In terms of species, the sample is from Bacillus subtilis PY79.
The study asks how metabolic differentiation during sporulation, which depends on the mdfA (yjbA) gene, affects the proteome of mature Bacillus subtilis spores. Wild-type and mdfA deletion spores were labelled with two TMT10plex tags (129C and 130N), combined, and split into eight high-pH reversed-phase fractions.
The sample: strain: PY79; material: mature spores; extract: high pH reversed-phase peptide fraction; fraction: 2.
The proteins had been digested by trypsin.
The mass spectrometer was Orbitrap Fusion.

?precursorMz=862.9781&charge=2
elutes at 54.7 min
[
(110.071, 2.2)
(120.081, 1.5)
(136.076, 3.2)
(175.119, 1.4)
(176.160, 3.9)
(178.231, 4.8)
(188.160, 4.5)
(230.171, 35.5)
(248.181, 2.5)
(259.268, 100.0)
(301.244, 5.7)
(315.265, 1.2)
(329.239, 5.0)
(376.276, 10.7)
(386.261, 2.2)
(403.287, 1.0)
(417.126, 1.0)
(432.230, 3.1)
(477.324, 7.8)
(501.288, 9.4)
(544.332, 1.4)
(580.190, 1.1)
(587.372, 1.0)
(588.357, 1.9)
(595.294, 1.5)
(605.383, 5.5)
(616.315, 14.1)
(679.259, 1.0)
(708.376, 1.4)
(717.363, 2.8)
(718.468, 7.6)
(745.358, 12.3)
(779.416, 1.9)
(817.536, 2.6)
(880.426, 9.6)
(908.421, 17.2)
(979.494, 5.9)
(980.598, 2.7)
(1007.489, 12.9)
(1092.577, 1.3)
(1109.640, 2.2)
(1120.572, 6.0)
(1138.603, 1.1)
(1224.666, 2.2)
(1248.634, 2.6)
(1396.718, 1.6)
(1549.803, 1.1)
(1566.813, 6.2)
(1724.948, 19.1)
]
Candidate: [TMT6plex]-VGDDEYVLQTK[TMT6plex] [99%]
Mods: a TMT 6/10/11-plex tag on the N-terminus and a TMT 6/10/11-plex tag on K11
Elemental formula: C71[13C]8H127N15[15N]2O25
Precursor mass error: +1.1 ppm
Intensity explained: 60%
Cleavages seen: 10 of 10
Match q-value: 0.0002
Protein match: 4-deoxy-L-threo-5-hexosulose-uronate ketol-isomerase (kduI, P50843)
Location: 89-99
Stretches of unproven order: none
Fragment ions:
Imm-Y: 136.076
whole tag: 230.171
a1: 301.244
b1: 329.239
y1: 376.276
b2: 386.261
GDDE internal: 417.126
y2: 477.324
b3: 501.288
y3-H2O: 587.372
y3-NH3: 588.357
y3: 605.383
b4: 616.315
a5: 717.363
y4: 718.468
b5: 745.358
y5: 817.536
a6: 880.426
b6: 908.421
a7: 979.494
y6: 980.598
b7: 1007.489
a8: 1092.577
y7: 1109.640
b8: 1120.572
y8: 1224.666
b9: 1248.634
y10: 1396.718
prec: 1724.948